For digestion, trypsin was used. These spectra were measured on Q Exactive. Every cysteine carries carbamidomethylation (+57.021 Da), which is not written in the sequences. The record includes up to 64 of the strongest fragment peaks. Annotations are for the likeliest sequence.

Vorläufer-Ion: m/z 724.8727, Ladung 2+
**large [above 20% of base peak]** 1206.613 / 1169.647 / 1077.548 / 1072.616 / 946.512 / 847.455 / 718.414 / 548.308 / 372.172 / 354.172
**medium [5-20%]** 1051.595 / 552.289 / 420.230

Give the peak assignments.
847.455 is y(8) | 1206.613 is y(11) | 1077.548 is y(10) | 718.414 is y(7) | 946.512 is y(9) | 354.172 is b(3)-H2O | 372.172 is b(3) | 548.308 is y(5)

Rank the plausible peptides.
{"ELEMVEGIQSVSK": 0.99}